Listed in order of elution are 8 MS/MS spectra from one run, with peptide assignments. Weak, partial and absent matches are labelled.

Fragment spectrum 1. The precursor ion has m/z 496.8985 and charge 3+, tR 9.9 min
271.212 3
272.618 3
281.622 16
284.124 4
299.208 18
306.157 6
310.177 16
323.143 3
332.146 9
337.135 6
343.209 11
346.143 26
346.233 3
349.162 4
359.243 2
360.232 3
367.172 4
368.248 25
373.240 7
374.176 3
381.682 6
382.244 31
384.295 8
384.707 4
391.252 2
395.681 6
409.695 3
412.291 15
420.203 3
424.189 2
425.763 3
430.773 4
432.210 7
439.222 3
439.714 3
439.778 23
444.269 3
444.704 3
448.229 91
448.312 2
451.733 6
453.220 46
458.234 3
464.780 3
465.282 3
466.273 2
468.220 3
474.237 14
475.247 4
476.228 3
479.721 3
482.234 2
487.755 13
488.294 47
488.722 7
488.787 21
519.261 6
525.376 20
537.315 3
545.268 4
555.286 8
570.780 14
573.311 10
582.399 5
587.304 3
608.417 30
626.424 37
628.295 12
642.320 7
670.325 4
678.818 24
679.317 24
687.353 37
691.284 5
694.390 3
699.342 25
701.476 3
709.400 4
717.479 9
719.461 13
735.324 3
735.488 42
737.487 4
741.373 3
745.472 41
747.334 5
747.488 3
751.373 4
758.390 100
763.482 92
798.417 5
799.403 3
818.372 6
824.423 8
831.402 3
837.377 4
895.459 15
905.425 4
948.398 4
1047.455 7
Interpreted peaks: 555.286 is y5, 642.320 is y6 +S, 699.342 is y7 +G, 798.417 is y8 +V, 281.622 is b5^2+, 691.284 is b6 +E, 346.143 is b6^2+, 395.681 is b7^2+ +V, 424.189 is b8^2+ +G, 272.618 is b5-H2O^2+, 337.135 is b6-H2O^2+
Top candidate: HTAHDEVGSGPERP (35%); or anything else (65%)
Observed mass: 1487.674 Da

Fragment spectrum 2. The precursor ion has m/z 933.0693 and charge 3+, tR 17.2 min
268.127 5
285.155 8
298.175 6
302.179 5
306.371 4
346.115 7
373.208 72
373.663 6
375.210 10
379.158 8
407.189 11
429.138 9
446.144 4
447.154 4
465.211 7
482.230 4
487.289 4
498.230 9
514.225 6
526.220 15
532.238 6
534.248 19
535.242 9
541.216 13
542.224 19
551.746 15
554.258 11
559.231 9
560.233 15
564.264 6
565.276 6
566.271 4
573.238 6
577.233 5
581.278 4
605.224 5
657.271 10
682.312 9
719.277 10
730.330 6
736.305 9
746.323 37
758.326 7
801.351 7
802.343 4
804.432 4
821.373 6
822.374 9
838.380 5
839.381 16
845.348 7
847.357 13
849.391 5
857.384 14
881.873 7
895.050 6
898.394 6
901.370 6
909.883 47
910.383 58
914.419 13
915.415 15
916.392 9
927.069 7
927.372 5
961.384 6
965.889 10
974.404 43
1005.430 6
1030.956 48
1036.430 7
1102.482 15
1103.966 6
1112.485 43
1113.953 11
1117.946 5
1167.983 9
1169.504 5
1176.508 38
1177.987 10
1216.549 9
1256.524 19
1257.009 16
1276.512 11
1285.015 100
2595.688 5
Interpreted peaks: 534.248 is y4, 746.323 is y6 +PD, 373.663 is y6^2+, 847.357 is y7 +T, 1005.430 is y9 +AS, 1102.482 is y10 +P, 551.746 is y10^2+, 1216.549 is y11 +N, 801.351 is y14^2+ +NRD, 909.883 is y16^2+ +GC(+57.02), 974.404 is y17^2+ +E, 1030.956 is y18^2+ +L, 1112.485 is y19^2+ +Y, 1176.508 is y20^2+ +Q, 1256.524 is y21^2+ +C(+57.02), 1285.015 is y22^2+ +G, 285.155 is b3 +NIG, 573.238 is b5 +C(+57.02)Q, 736.305 is b6 +Y, 849.391 is b7 +L, 916.392 is y8-H2O, 657.271 is y12-H2O^2+, 901.370 is y16-NH3^2+, 965.889 is y17-NH3^2+, 1103.966 is y19-NH3^2+, 1167.983 is y20-NH3^2+, 1276.512 is y22-NH3^2+, 268.127 is b3-NH3, 719.277 is b6-NH3, 927.069 is precursor-NH3^3+, 346.115 is GC(+57.02)Q internal, 910.383 is y16^2+ isotope
Top candidate: NIGC(+57.02)QYLEGC(+57.02)NRDNPASTPDQAC(+57.02)R isolated at M+1 (99%)
Theoretical neutral mass: 2795.1810 Da | Observed mass: 2796.186 Da (M+1 peak)

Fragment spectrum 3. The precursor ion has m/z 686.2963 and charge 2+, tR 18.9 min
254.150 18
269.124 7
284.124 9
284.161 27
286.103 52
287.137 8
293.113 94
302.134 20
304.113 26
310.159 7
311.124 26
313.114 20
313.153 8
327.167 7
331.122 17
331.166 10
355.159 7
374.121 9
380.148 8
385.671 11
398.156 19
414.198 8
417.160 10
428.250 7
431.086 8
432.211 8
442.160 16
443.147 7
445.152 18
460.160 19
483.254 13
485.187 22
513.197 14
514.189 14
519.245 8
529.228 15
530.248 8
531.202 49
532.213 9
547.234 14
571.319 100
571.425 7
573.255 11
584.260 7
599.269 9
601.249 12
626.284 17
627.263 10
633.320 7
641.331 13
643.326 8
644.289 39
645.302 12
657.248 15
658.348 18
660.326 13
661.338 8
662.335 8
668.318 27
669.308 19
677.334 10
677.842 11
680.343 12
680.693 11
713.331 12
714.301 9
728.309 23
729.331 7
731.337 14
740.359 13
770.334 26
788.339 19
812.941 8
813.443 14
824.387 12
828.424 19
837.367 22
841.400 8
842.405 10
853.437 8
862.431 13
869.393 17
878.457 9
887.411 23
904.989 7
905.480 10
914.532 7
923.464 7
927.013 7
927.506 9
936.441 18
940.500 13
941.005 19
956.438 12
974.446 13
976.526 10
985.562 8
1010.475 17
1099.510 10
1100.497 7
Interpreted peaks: 311.124 is y2 +EY, 398.156 is y3 +S, 485.187 is y4 +S, 584.260 is y5 +V, 728.309 is y7 +SG, 841.400 is y8 +L, 331.122 is b3 +NDT, 460.160 is b4 +E, 531.202 is b5 +A, 644.289 is b6 +L, 788.339 is b8 +SG, 887.411 is b9 +V, 974.446 is b10 +S, 293.113 is y2-H2O, 380.148 is y3-H2O, 313.114 is b3-H2O, 442.160 is b4-H2O, 443.147 is b4-NH3, 513.197 is b5-H2O, 626.284 is b6-H2O, 627.263 is b6-NH3, 714.301 is b7-NH3, 770.334 is b8-H2O, 869.393 is b9-H2O, 956.438 is b10-H2O, 284.124 is TEA-H2O internal, 286.103 is SSE-H2O internal, 302.134 is TEA internal, 304.113 is SSE internal, 417.160 is DTEA internal
Top candidate: NDTEALSGVSSEY (99%)
Theoretical neutral mass: 1370.5838 Da | Observed mass: 1370.578 Da

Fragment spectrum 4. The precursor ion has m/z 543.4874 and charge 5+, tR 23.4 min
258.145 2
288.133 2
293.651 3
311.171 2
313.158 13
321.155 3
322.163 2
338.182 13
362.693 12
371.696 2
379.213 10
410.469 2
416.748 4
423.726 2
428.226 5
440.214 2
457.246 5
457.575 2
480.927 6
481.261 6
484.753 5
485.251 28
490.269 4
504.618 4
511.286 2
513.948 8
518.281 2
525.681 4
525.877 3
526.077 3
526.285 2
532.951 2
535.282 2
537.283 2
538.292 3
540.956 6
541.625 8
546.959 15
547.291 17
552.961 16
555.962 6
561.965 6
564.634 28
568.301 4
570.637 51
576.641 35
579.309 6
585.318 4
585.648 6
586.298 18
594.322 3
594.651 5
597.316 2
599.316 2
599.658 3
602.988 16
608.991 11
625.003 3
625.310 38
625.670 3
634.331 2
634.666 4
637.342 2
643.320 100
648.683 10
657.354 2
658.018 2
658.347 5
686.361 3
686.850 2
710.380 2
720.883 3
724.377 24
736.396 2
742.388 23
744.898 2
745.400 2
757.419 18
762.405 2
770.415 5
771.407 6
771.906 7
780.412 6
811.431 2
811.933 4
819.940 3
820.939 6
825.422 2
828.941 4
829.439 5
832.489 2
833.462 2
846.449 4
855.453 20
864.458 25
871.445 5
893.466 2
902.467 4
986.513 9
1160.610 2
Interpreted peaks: 338.182 is y2 +YR, 485.251 is y3 +F, 586.298 is y4 +T, 293.651 is y4^2+, 643.320 is y5 +G, 322.163 is y5^2+, 742.388 is y6 +V, 371.696 is y6^2+, 986.513 is y8 +PF, 825.422 is y22^3+, 311.171 is b4, 440.214 is b5 +E, 568.301 is b6 +K, 893.466 is b9 +PVE, 511.286 is b10^2+ +K, 720.883 is b14^2+, 480.927 is b14^3+, 770.415 is b15^2+ +V, 513.948 is b15^3+, 820.939 is b16^2+ +T, 864.458 is b17^2+ +S, 576.641 is b17^3+, 608.991 is b18^3+ +P, 658.018 is b19^3+ +F, 321.155 is y2-NH3, 625.310 is y5-H2O, 313.158 is y5-H2O^2+, 724.377 is y6-H2O, 362.693 is y6-H2O^2+, 871.445 is y7-H2O, 484.753 is y8-H2O^2+, 902.467 is y16-NH3^2+, 811.933 is b16-H2O^2+, 855.453 is b17-H2O^2+, 258.145 is EK internal, 594.322 is PAAEKP internal, 481.261 is b14^3+ isotope, 658.347 is b19^3+ isotope
Top candidate: APAAEKPVEKPGHQVTSPFVGTFYR (99%)
Theoretical neutral mass: 2712.4024 Da | Observed mass: 2712.401 Da

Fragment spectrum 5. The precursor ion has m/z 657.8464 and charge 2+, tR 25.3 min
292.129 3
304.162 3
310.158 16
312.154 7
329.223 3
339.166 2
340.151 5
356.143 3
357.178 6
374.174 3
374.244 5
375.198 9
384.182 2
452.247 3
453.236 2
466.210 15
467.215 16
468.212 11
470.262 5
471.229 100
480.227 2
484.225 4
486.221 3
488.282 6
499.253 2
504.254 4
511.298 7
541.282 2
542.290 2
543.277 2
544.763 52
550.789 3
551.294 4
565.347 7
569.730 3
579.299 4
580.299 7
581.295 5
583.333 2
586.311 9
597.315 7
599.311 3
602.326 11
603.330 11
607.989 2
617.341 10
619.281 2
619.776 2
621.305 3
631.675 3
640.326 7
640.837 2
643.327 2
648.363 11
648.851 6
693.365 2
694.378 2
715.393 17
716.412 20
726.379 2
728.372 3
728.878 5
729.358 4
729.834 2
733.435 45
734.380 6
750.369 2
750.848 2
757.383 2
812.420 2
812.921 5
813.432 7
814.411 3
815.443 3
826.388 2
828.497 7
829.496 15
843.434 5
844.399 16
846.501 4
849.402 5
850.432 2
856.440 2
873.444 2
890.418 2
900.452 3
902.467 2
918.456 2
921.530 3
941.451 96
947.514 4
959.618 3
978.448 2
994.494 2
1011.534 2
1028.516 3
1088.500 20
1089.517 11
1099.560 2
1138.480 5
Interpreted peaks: 586.311 is y3 +GK(+226.08)R, 844.399 is y5 +EE, 941.451 is y6 +P, 471.229 is y6^2+, 544.763 is y7^2+ +F, 374.244 is b3 +LLF, 826.388 is y5-H2O, 356.143 is PEE internal, 374.174 is FPE internal
Top candidate: LLFPEEGK(+226.08)R (85%); or anything else (15%)
Theoretical neutral mass: 1313.6802 Da | Observed mass: 1313.678 Da

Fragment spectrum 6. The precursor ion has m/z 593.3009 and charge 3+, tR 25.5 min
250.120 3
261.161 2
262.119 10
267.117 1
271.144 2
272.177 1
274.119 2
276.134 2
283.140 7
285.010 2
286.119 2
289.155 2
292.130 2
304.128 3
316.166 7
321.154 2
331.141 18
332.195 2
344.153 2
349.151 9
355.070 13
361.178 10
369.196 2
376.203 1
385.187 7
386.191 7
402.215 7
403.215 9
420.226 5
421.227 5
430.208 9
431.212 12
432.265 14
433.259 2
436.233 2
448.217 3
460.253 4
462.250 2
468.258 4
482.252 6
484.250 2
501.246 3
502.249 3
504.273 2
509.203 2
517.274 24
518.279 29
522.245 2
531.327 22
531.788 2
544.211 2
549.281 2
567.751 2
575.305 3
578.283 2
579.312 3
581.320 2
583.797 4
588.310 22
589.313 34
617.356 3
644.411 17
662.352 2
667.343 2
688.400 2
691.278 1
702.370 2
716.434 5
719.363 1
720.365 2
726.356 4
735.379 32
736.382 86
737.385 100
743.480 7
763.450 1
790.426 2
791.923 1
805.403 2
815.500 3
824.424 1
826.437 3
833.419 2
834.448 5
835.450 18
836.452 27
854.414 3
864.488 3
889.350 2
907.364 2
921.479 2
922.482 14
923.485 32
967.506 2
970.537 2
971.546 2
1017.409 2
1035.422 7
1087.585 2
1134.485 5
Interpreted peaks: 432.265 is y4, 531.327 is y5 +V, 644.411 is y6 +L, 743.480 is y7 +V, 544.211 is b4, 691.278 is b5 +F, 907.364 is b7 +N(+0.98)T, 1035.422 is b8 +Q, 1134.485 is b9 +V, 567.751 is b9^2+, 889.350 is b7-H2O, 1017.409 is b8-H2O, 509.203 is b8-H2O^2+, 250.120 is a2
Top candidate: NYEHFN(+0.98)TQVLVASVR (60%); or N(+0.98)YEHFNTQVLVASVR (25%); or anything else (15%)
Observed mass: 1776.881 Da

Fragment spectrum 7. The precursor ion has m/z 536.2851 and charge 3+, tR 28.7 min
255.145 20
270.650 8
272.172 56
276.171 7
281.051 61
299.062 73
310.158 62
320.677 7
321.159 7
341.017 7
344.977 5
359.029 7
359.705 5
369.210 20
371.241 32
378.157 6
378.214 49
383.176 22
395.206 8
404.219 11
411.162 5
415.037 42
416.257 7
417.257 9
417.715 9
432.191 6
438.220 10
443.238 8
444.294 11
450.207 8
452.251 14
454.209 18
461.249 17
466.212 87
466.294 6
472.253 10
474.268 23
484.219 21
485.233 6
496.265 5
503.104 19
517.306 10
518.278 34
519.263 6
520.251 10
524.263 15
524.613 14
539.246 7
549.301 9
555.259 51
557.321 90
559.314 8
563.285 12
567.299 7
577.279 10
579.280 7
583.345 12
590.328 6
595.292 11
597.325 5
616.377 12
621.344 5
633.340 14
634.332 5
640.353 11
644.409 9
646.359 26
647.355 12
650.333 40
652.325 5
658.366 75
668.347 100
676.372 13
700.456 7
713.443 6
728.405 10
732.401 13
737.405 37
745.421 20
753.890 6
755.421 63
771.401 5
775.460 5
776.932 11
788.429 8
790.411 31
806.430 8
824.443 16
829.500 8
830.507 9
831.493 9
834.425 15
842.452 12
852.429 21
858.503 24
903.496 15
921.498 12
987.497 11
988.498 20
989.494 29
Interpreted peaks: 272.172 is y2 +PR, 371.241 is y3 +V, 557.321 is y4 +W, 658.366 is y5 +T, 755.421 is y6 +P, 378.214 is y6^2+, 842.452 is y7 +S, 484.219 is b2 +EK(+226.08), 555.259 is b3 +A, 668.347 is b4 +L, 852.429 is b6 +PS, 255.145 is y2-NH3, 270.650 is y4-NH3^2+, 640.353 is y5-H2O, 737.405 is y6-H2O, 369.210 is y6-H2O^2+, 824.443 is y7-H2O, 921.498 is y8-H2O, 461.249 is y8-H2O^2+, 466.212 is b2-H2O, 650.333 is b4-H2O, 834.425 is b6-H2O, 417.715 is b6-H2O^2+
Top candidate: EK(+226.08)ALPSPTWVPR (70%); or anything else (30%)
Observed mass: 1605.833 Da

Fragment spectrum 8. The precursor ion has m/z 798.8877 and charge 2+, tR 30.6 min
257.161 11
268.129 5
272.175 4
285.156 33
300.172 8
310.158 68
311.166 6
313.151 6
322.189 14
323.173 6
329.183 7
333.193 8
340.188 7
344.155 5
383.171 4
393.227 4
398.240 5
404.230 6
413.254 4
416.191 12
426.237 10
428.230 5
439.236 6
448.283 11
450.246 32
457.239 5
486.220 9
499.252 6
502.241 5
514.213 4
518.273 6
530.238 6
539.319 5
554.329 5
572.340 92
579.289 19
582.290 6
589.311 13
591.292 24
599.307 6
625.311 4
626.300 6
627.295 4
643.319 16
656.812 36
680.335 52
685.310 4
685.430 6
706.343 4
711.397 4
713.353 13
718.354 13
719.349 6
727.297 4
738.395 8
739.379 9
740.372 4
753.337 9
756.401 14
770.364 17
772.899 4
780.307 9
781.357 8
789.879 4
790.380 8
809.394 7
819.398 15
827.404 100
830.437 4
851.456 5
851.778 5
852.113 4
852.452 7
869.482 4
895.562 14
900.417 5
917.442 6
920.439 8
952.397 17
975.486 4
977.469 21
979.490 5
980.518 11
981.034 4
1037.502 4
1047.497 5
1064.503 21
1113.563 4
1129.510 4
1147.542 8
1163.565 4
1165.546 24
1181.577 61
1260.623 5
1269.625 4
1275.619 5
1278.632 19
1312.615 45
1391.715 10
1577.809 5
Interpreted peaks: 322.189 is y2 +FR, 393.227 is y3 +A, 450.246 is y4 +G, 579.289 is y5 +E, 680.335 is y6 +T, 827.404 is y7 +F, 1181.577 is y8 +K(+226.08), 591.292 is y8^2+, 1312.615 is y9 +M, 656.812 is y9^2+, 713.353 is y10^2+ +I, 285.156 is b3 +GNI, 416.191 is b4 +M, 770.364 is b5 +K(+226.08), 917.442 is b6 +F, 809.394 is y7-H2O, 1163.565 is y8-H2O, 582.290 is y8-H2O^2+, 268.129 is b3-NH3, 753.337 is b5-NH3, 900.417 is b6-NH3, 1129.510 is b8-H2O, 257.161 is a3, 789.879 is precursor-H2O^2+, 790.380 is precursor-NH3^2+, 486.220 is MK(+226.08) internal, 599.307 is IMK(+226.08) internal
Top candidate: GNIMK(+226.08)FTEGAFR (90%)
Theoretical neutral mass: 1595.7589 Da | Observed mass: 1595.761 Da

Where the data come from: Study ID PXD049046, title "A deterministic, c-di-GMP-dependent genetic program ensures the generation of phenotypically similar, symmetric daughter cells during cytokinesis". Material from Myxococcus xanthus was analysed. The study asks how the diguanylate cyclase DmxA is recruited to the cell division site in Myxococcus xanthus and how its cytokinesis-timed c-di-GMP burst yields phenotypically similar daughter cells. Proximity labelling with miniTurbo-tagged baits (DmxA, FtsK) versus an sfGFP-miniTurbo control was used in cephalexin-treated cells to find divisome partners. Sample conditions: material: cells; treatment: biotin 100 µM and cephalexin 35 µg/ml; time: 4 h; medium: 1% CTT liquid medium; extract: streptavidin enrichment of biotinylated proteins, on-bead tryptic digest. The enzyme used for digestion was trypsin. Instrument: Orbitrap Exploris 480 (fragmentation by HCD).